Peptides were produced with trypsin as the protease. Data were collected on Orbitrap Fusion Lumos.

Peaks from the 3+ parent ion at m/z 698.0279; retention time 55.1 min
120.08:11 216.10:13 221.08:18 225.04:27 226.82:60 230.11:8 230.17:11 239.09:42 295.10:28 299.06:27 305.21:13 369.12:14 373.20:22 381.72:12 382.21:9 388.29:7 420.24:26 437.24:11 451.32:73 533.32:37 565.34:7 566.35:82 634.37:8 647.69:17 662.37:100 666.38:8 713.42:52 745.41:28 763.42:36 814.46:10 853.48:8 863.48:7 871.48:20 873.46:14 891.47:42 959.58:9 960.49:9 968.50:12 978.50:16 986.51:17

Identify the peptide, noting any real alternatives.
(+304.21)-DLETQSQDGTFDK(+304.21)
Match confidence: very strong

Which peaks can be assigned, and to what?
120.08 [imm F] | 216.10 [QS internal] | 230.11 [TQ internal] | 305.21 [tag ion] | 420.24 [b1] | 451.32 [y1] | 533.32 [b2] | 566.35 [y2] | 634.37 [a3] | 662.37 [b3] | 713.42 [y3] | 745.41 [b4-H2O] | 763.42 [b4] | 814.46 [y4] | 853.48 [y5-H2O] | 863.48 [a5] | 871.48 [y5] | 873.46 [b5-H2O] | 891.47 [b5] | 960.49 [b6-H2O] | 968.50 [y6-H2O] | 978.50 [b6] | 986.51 [y6]

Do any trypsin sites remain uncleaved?
Zero.

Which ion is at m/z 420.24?
The peak at m/z 420.24 is b1: the first residue (D), charge 1+.